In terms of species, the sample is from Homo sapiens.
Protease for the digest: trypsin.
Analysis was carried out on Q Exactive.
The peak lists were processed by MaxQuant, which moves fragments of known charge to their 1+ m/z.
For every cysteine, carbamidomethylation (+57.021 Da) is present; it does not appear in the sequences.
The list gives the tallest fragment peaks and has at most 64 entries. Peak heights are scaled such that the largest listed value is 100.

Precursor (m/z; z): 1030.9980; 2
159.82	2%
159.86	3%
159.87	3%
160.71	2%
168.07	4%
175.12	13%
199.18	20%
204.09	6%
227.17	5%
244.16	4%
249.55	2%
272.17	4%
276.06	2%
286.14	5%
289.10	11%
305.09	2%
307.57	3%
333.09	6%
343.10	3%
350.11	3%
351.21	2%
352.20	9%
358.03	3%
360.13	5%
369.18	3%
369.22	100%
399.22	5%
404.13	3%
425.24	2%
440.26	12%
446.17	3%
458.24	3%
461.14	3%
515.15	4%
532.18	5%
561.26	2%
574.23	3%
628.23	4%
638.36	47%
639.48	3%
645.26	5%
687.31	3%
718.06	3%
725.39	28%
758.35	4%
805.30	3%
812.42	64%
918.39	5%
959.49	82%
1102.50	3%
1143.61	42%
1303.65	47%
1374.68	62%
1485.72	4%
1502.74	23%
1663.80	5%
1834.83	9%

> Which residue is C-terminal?
Arginine, symbol R.

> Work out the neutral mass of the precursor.
2059.981 Da, calculated as (m/z − 1.00728) × 2.

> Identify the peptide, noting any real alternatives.
LLGDCQACLAFSSPTAPPR, 0.99

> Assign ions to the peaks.
175.12 y1, 272.17 y2, 369.22 y3, 440.26 y4, 638.36 y6, 725.39 y7, 812.42 y8, 959.49 y9, 1143.61 y11, 1303.65 y12, 1374.68 y13, 1502.74 y14, 1834.83 y17, 227.17 b2, 399.22 b4, 687.31 b6, 758.35 b7, 918.39 b8, 1102.50 b10, 351.21 y3-H2O, 352.20 y3-NH3, 1485.72 y14-NH3, 199.18 a2, 286.14 int LGD, 289.10 int CQ, 333.09 int GDC, 360.13 int CQA, 404.13 int DCQ, 446.17 int LGDC, 461.14 int GDCQ

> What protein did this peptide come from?
Multiple epidermal growth factor-like domains protein 8 (MEGF8, Q7Z7M0), residues 608 to 626.